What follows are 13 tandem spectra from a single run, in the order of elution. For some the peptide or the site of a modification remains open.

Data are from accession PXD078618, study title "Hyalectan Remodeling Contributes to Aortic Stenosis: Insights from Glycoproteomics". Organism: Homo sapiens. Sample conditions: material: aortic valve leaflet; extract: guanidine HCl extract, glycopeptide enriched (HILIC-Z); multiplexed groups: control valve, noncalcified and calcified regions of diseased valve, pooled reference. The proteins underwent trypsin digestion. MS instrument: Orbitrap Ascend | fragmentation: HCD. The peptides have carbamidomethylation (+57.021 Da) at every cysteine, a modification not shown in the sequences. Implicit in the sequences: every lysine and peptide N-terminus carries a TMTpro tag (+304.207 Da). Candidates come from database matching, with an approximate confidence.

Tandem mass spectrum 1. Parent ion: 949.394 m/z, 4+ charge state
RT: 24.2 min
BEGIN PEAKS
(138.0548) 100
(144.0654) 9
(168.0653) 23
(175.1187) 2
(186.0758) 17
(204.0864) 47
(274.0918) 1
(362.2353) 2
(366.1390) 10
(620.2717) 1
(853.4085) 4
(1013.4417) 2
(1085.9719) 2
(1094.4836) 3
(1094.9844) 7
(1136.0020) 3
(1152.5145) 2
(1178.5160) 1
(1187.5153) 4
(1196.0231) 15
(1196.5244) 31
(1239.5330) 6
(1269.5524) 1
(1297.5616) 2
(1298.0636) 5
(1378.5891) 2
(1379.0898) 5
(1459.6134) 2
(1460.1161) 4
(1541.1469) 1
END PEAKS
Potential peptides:
* GPNCSEPECPGNCHLR plus an N-glycan near 1607 Da; its composition is open (very likely)
Fragment matches: [(175.12, "y1"), (853.41, "y7"), (1013.44, "y8"), (1239.53, "y10"), (620.27, "y10++"), (362.24, "b1"), (138.05, "HexNAc fragment oxonium"), (144.07, "HexNAc fragment oxonium"), (168.07, "HexNAc-2H2O oxonium"), (186.08, "HexNAc-H2O oxonium"), (204.09, "HexNAc oxonium"), (366.14, "HexHexNAc oxonium"), (1094.48, "Y0++"), (1196.02, "Y1++"), (1297.56, "Y2++"), (1378.59, "Y3++"), (1459.61, "Y4++"), (1094.98, "Y0++ isotope"), (1196.52, "Y1++ isotope"), (1298.06, "Y2++ isotope"), (1379.09, "Y3++ isotope"), (1460.12, "Y4++ isotope")]

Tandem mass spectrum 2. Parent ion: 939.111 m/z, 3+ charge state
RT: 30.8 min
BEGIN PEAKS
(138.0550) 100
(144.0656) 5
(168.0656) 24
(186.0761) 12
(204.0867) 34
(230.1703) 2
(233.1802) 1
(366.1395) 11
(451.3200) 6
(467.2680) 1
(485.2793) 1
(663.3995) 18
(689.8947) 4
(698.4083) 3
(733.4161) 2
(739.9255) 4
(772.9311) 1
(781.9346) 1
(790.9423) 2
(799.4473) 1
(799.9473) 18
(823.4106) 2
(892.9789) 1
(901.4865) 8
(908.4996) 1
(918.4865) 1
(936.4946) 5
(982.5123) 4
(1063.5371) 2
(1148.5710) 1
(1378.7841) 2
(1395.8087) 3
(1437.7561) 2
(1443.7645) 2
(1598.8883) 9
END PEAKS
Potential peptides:
* N[+1419.5022]NSIPDK (very likely)
Bonds covered: 2 of 6 | Order not fixed by the main ion series: N1-I4, P5-D6
Fragment matches: [(451.32, "y1"), (663.40, "y3"), (733.42, "b4"), (138.06, "HexNAc fragment oxonium"), (144.07, "HexNAc fragment oxonium"), (168.07, "HexNAc-2H2O oxonium"), (186.08, "HexNAc-H2O oxonium"), (204.09, "HexNAc oxonium"), (366.14, "HexHexNAc oxonium"), (698.41, "Y0++"), (799.95, "Y1++"), (901.49, "Y2++"), (982.51, "Y3++"), (1063.54, "Y4++"), (1395.81, "Y0"), (1598.89, "Y1")]

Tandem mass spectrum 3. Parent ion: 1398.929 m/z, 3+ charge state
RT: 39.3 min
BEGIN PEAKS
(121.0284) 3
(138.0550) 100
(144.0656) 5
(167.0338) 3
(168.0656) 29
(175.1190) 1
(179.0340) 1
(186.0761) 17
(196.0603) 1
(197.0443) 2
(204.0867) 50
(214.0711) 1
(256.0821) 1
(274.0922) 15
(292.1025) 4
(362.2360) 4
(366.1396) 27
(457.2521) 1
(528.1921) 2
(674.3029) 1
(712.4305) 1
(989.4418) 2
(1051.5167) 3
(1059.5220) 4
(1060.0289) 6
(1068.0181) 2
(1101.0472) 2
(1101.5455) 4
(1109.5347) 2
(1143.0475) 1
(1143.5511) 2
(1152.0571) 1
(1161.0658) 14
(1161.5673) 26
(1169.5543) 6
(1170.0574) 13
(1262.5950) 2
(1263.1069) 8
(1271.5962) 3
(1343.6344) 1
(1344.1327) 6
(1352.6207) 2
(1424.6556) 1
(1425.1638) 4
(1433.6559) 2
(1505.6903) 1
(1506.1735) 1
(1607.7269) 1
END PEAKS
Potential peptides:
* GPPGVN[+2075.7299]GTQGFQGCPGQR selected as M+1 (very likely)
Bonds covered: 6 of 17 | Order not fixed by the main ion series: P2-G4, N6-Q12, G13-C14, P15-Q17
Fragment matches: [(175.12, "y1"), (457.25, "y4"), (674.30, "y6"), (1505.69, "y14"), (362.24, "b1"), (712.43, "b5"), (138.06, "HexNAc fragment oxonium"), (144.07, "HexNAc fragment oxonium"), (168.07, "HexNAc-2H2O oxonium"), (186.08, "HexNAc-H2O oxonium"), (204.09, "HexNAc oxonium"), (274.09, "NeuAc-H2O oxonium"), (292.10, "NeuAc oxonium"), (366.14, "HexHexNAc oxonium"), (528.19, "Hex2HexNAc oxonium"), (1059.52, "Y0++"), (1161.07, "Y1++"), (1262.60, "Y2++"), (1343.63, "Y3++"), (1424.66, "Y4++"), (1060.03, "Y0++ isotope"), (1161.57, "Y1++ isotope"), (1263.11, "Y2++ isotope"), (1344.13, "Y3++ isotope"), (1425.16, "Y4++ isotope")]

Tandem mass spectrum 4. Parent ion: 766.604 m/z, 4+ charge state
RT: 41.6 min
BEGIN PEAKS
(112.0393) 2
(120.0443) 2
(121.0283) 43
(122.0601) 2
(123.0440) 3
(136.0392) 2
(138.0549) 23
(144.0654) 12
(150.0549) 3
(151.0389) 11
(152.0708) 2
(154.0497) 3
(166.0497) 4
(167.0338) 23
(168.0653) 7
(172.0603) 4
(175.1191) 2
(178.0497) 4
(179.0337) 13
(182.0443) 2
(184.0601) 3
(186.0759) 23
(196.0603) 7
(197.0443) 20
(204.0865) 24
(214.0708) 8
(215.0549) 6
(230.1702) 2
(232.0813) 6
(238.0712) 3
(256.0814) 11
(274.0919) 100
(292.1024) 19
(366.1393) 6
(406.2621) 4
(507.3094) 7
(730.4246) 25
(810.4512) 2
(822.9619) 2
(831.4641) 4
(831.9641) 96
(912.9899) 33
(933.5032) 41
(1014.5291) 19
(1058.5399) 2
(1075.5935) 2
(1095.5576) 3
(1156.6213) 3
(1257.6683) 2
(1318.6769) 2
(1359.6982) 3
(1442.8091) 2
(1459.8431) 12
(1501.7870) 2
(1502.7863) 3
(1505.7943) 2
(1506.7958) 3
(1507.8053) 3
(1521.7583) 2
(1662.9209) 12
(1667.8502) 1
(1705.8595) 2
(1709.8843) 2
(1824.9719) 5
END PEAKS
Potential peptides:
* TTPPTTATPIR and O-linked sugar of composition HexNAc2Hex2NeuAc3 (+1603.551 Da), position not fixed by the fragments (very likely)
Fragment matches: [(175.12, "y1"), (406.26, "b1"), (507.31, "b2"), (1075.59, "b8"), (138.05, "HexNAc fragment oxonium"), (144.07, "HexNAc fragment oxonium"), (168.07, "HexNAc-2H2O oxonium"), (186.08, "HexNAc-H2O oxonium"), (204.09, "HexNAc oxonium"), (274.09, "NeuAc-H2O oxonium"), (292.10, "NeuAc oxonium"), (366.14, "HexHexNAc oxonium"), (730.42, "Y0++"), (831.96, "Y1++"), (1459.84, "Y0"), (1662.92, "Y1")]

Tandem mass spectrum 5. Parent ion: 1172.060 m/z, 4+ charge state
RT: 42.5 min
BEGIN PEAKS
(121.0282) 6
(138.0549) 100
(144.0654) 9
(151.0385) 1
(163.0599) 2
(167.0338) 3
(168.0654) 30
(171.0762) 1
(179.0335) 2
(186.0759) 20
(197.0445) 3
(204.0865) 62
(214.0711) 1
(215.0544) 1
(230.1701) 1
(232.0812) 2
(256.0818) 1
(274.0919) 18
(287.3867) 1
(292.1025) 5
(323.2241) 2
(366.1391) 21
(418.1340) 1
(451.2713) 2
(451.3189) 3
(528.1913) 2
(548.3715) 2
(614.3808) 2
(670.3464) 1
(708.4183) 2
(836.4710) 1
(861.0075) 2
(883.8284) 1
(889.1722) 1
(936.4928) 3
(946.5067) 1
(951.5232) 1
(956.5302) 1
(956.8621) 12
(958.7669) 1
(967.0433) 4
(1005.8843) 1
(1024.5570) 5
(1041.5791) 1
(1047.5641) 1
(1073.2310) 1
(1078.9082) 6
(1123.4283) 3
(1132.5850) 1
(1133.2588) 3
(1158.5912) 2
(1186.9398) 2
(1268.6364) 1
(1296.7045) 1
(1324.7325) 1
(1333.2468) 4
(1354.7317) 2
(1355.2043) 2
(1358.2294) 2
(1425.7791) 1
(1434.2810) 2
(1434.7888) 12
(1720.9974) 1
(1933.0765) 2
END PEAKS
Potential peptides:
* NNSIPDKQITASSSYK plus an N-glycan near 2020 Da; its composition is open (very likely)
Fragment matches: [(451.32, "y1"), (614.38, "y2"), (946.51, "y6"), (1047.56, "y7"), (1721.00, "y10"), (861.01, "y10++"), (1933.08, "y12"), (967.04, "y12++"), (138.05, "HexNAc fragment oxonium"), (144.07, "HexNAc fragment oxonium"), (168.07, "HexNAc-2H2O oxonium"), (186.08, "HexNAc-H2O oxonium"), (204.09, "HexNAc oxonium"), (366.14, "HexHexNAc oxonium"), (528.19, "Hex2HexNAc oxonium"), (889.17, "Y0+++"), (956.86, "Y1+++"), (1024.56, "Y2+++"), (1073.23, "Y2+Fuc+++"), (1132.59, "Y4+++"), (1333.25, "Y0++"), (1434.79, "Y1++")]

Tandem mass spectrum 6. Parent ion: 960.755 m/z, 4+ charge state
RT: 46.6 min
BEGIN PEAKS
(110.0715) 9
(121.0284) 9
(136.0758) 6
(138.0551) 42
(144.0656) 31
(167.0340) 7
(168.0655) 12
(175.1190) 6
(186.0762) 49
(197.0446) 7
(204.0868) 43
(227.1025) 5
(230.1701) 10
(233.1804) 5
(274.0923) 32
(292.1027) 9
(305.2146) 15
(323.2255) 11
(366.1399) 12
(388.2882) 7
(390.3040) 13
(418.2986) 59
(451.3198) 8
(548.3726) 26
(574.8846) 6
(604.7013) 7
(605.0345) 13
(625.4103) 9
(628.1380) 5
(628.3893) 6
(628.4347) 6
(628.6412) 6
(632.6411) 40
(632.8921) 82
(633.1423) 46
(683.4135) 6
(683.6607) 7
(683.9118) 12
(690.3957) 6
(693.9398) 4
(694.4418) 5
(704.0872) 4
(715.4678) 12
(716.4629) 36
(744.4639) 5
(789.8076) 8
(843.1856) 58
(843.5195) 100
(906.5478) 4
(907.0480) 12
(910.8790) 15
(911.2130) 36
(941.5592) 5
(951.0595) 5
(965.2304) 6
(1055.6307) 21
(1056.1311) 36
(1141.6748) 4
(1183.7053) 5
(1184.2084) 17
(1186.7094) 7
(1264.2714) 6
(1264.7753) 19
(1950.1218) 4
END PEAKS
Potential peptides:
* IPLSPEVTHTKPAPK and O-linked sugar of composition HexNAc2Hex2NeuAc2 (+1312.455 Da), position not fixed by the fragments (very likely)
Fragment matches: [(451.32, "y1"), (548.37, "y2"), (716.46, "y4"), (574.88, "y5++"), (625.41, "y6++"), (693.94, "y7++"), (744.46, "y8++"), (907.05, "y11++"), (605.03, "y11+++"), (1055.63, "y14++"), (704.09, "y14+++"), (418.30, "b1"), (628.43, "b3"), (715.47, "b4"), (941.56, "b6"), (1141.67, "b8"), (690.40, "b10++"), (906.55, "b11++"), (604.70, "b11+++"), (390.30, "a1"), (138.06, "HexNAc fragment oxonium"), (144.07, "HexNAc fragment oxonium"), (168.07, "HexNAc-2H2O oxonium"), (186.08, "HexNAc-H2O oxonium"), (204.09, "HexNAc oxonium"), (274.09, "NeuAc-H2O oxonium"), (292.10, "NeuAc oxonium"), (366.14, "HexHexNAc oxonium"), (632.64, "Y0++++"), (683.41, "Y1++++"), (843.19, "Y0+++"), (910.88, "Y1+++"), (1264.27, "Y0++"), (227.10, "int(PE)"), (110.07, "immonium H"), (305.21, "tag ion"), (632.89, "Y0++++ isotope"), (633.14, "Y0++++ 2nd isotope"), (683.66, "Y1++++ isotope"), (683.91, "Y1++++ 2nd isotope"), (694.44, "y7++ isotope"), (843.52, "Y0+++ isotope"), (911.21, "Y1+++ isotope"), (1056.13, "y14++ isotope")]

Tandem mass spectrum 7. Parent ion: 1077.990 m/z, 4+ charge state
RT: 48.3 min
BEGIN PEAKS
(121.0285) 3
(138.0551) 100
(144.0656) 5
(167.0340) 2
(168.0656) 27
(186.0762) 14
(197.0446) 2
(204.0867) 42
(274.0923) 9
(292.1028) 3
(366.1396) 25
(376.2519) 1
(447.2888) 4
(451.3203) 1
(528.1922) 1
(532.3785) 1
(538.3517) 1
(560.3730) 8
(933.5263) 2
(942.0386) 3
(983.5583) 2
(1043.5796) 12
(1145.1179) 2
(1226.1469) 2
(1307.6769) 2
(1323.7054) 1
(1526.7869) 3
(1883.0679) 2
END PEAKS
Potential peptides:
* AAIPSALDTNSSK, glycosylated (about 2426 Da of glycan, composition uncertain) (very likely)
Fragment matches: [(451.32, "y1"), (538.35, "y2"), (1323.71, "y10"), (376.25, "b1"), (447.29, "b2"), (560.37, "b3"), (532.38, "a3"), (138.06, "HexNAc fragment oxonium"), (144.07, "HexNAc fragment oxonium"), (168.07, "HexNAc-2H2O oxonium"), (186.08, "HexNAc-H2O oxonium"), (204.09, "HexNAc oxonium"), (366.14, "HexHexNAc oxonium"), (528.19, "Hex2HexNAc oxonium"), (942.04, "Y0++"), (1043.58, "Y1++"), (1145.12, "Y2++"), (1226.15, "Y3++"), (1883.07, "Y0")]

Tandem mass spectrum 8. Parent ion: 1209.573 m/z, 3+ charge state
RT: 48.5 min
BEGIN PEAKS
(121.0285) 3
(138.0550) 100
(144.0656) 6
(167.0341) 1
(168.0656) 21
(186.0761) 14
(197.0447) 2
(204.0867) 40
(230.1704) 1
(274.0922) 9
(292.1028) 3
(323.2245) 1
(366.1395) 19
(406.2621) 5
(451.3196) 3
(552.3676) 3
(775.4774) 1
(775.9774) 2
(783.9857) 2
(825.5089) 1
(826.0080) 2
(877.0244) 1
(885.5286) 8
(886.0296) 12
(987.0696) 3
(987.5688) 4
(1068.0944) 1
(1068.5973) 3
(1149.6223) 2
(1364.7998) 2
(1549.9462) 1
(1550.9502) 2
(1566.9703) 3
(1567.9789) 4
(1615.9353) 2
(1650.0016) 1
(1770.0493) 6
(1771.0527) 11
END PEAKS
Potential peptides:
* TPLTANITK, glycosylated (about 2060 Da of glycan, composition uncertain) (very likely)
Fragment matches: [(451.32, "y1"), (552.37, "y2"), (406.26, "b1"), (138.06, "HexNAc fragment oxonium"), (144.07, "HexNAc fragment oxonium"), (168.07, "HexNAc-2H2O oxonium"), (186.08, "HexNAc-H2O oxonium"), (204.09, "HexNAc oxonium"), (274.09, "NeuAc-H2O oxonium"), (292.10, "NeuAc oxonium"), (366.14, "HexHexNAc oxonium"), (783.99, "Y0++"), (885.53, "Y1++"), (987.07, "Y2++"), (1068.09, "Y3++"), (1566.97, "Y0"), (1770.05, "Y1"), (886.03, "Y1++ isotope"), (987.57, "Y2++ isotope"), (1567.98, "Y0 isotope"), (1771.05, "Y1 isotope")]

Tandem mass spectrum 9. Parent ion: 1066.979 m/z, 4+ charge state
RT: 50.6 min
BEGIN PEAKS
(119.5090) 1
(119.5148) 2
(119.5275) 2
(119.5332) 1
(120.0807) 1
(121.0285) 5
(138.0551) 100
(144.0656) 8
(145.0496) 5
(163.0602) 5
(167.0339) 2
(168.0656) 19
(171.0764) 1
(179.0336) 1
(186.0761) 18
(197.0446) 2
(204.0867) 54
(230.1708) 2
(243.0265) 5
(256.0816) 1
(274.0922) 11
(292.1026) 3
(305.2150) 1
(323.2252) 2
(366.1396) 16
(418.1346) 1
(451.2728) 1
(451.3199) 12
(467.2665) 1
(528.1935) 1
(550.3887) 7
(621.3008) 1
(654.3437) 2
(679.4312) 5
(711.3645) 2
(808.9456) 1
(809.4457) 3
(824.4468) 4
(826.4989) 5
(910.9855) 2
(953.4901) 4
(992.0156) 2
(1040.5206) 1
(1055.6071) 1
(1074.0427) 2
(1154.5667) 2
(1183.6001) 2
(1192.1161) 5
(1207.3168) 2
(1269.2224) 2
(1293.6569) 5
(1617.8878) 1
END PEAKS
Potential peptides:
* FSDGLESNSSTQFEVK with an N-glycan of about 1882 Da, composition not settled (very likely)
Fragment matches: [(451.32, "y1"), (550.39, "y2"), (679.43, "y3"), (826.50, "y4"), (1055.61, "y6"), (654.34, "b3"), (711.36, "b4"), (824.45, "b5"), (953.49, "b6"), (1040.52, "b7"), (1154.57, "b8"), (138.06, "HexNAc fragment oxonium"), (144.07, "HexNAc fragment oxonium"), (168.07, "HexNAc-2H2O oxonium"), (186.08, "HexNAc-H2O oxonium"), (204.09, "HexNAc oxonium"), (274.09, "NeuAc-H2O oxonium"), (292.10, "NeuAc oxonium"), (366.14, "HexHexNAc oxonium"), (528.19, "Hex2HexNAc oxonium"), (1192.12, "Y0++"), (1293.66, "Y1++"), (120.08, "immonium F"), (305.22, "tag ion")]

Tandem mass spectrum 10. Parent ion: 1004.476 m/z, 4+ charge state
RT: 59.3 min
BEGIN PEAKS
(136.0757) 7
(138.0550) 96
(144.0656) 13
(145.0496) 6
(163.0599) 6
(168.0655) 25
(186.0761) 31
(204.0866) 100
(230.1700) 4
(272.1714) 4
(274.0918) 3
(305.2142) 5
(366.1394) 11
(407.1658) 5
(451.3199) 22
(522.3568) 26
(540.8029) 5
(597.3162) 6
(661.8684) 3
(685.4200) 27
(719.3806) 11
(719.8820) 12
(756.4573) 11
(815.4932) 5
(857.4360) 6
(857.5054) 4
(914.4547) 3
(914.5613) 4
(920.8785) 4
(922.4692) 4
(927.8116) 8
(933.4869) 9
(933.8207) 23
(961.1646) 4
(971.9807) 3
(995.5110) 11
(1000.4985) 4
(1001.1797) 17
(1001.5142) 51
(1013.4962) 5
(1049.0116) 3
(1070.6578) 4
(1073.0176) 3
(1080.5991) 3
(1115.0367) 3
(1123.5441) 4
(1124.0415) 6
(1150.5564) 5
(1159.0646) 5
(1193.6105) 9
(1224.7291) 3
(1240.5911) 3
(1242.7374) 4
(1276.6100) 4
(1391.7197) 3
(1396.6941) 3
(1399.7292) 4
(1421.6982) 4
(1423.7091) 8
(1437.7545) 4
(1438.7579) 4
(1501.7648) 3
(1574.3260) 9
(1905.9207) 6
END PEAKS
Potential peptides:
* YELRVDLEDFEN[+1216.4229]NTAYAK (very likely)
Bonds covered: 11 of 17 | Order not fixed by the main ion series: Y1-E2, L3-D6, L7-E8, F10-E11
Fragment matches: [(451.32, "y1"), (522.36, "y2"), (685.42, "y3"), (756.46, "y4"), (857.51, "y5"), (597.32, "b2"), (1080.60, "b6"), (540.80, "b6++"), (661.87, "b8++"), (1437.75, "b9"), (719.38, "b9++"), (857.44, "b11++"), (914.45, "b12++"), (1013.50, "b14-NH3++"), (1049.01, "b15-NH3++"), (138.06, "HexNAc fragment oxonium"), (144.07, "HexNAc fragment oxonium"), (168.07, "HexNAc-2H2O oxonium"), (186.08, "HexNAc-H2O oxonium"), (204.09, "HexNAc oxonium"), (366.14, "HexHexNAc oxonium"), (933.49, "Y0+++"), (1001.18, "Y1+++"), (1399.73, "Y0++"), (136.08, "immonium Y"), (305.21, "tag ion"), (719.88, "b9++ isotope"), (933.82, "Y0+++ isotope"), (1001.51, "Y1+++ isotope"), (1438.76, "b9 isotope")]

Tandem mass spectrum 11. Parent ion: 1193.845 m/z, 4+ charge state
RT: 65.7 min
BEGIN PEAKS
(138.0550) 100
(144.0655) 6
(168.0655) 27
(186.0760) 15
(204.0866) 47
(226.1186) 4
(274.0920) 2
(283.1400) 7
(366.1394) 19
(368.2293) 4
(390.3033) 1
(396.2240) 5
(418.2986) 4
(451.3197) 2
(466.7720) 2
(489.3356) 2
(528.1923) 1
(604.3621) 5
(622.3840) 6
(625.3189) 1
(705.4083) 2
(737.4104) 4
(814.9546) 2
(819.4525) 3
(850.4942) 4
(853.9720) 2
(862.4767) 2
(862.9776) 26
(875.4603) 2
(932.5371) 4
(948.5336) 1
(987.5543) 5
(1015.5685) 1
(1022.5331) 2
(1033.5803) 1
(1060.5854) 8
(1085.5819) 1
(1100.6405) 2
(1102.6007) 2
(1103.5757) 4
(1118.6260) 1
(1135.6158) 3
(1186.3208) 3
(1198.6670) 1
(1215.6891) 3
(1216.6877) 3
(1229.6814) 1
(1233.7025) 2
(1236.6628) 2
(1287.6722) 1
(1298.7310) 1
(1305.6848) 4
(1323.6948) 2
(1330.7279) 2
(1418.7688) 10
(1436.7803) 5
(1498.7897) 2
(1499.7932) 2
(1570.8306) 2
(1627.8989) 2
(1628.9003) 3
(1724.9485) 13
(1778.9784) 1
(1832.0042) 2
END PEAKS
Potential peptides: not identified

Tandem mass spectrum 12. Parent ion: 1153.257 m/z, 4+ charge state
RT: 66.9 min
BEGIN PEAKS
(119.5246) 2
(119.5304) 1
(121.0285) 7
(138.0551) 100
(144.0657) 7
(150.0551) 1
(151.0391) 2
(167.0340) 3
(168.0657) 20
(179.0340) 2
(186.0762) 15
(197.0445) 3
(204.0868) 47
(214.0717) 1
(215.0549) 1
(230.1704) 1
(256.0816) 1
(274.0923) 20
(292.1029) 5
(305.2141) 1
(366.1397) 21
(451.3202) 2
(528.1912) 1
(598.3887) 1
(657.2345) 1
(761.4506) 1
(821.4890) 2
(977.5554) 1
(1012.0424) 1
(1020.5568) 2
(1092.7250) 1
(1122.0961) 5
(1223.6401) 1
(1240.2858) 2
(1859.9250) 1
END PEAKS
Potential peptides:
* LNAENN[+2569.9046]ATFYFK (very likely)
Bonds covered: 3 of 11 | Order not fixed by the main ion series: L1-F9
Fragment matches: [(451.32, "y1"), (598.39, "y2"), (761.45, "y3"), (138.06, "HexNAc fragment oxonium"), (144.07, "HexNAc fragment oxonium"), (168.07, "HexNAc-2H2O oxonium"), (186.08, "HexNAc-H2O oxonium"), (204.09, "HexNAc oxonium"), (274.09, "NeuAc-H2O oxonium"), (292.10, "NeuAc oxonium"), (366.14, "HexHexNAc oxonium"), (528.19, "Hex2HexNAc oxonium"), (657.23, "HexHexNAcNeuAc oxonium"), (1020.56, "Y0++"), (1122.10, "Y1++"), (1223.64, "Y2++"), (305.21, "tag ion")]

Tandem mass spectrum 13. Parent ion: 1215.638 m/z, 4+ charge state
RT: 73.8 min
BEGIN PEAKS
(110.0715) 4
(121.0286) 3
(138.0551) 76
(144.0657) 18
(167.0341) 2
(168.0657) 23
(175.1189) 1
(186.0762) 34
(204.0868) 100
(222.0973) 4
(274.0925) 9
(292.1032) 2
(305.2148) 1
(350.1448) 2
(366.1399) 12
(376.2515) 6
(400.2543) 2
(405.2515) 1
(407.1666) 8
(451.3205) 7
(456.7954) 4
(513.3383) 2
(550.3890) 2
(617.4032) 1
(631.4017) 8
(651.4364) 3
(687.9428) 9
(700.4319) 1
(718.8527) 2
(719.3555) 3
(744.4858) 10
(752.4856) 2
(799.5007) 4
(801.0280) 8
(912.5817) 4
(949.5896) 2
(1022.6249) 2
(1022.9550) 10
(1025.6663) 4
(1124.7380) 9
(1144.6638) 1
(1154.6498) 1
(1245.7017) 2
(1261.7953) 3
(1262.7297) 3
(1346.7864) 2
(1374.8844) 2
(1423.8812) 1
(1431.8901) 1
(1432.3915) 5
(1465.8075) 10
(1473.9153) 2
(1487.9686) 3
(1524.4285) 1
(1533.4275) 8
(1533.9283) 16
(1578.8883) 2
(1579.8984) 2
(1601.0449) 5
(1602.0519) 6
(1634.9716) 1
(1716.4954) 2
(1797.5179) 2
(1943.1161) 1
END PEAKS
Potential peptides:
* APLGGVILVHLIIPGLN[+1995.7301]ETTVK selected as M+1 (very likely)
Bonds covered: 14 of 21 | Order not fixed by the main ion series: P2-G5, P14-E18
Fragment matches: [(451.32, "y1"), (550.39, "y2"), (651.44, "y3"), (752.49, "y4"), (1262.73, "y9"), (376.25, "b1"), (700.43, "b5"), (799.50, "b6"), (912.58, "b7"), (1025.67, "b8"), (1124.74, "b9"), (1261.80, "b10"), (631.40, "b10++"), (1374.88, "b11"), (687.94, "b11++"), (1487.97, "b12"), (744.49, "b12++"), (1601.04, "b13"), (801.03, "b13++"), (1245.70, "y9-NH3"), (138.06, "HexNAc fragment oxonium"), (144.07, "HexNAc fragment oxonium"), (168.07, "HexNAc-2H2O oxonium"), (186.08, "HexNAc-H2O oxonium"), (204.09, "HexNAc oxonium"), (274.09, "NeuAc-H2O oxonium"), (292.10, "NeuAc oxonium"), (366.14, "HexHexNAc oxonium"), (1022.62, "Y1+++"), (1431.89, "Y0++"), (1533.43, "Y1++"), (1634.97, "Y2++"), (110.07, "immonium H"), (305.21, "tag ion"), (1022.96, "Y1+++ isotope"), (1432.39, "Y0++ isotope"), (1533.93, "Y1++ isotope"), (1602.05, "b13 isotope")]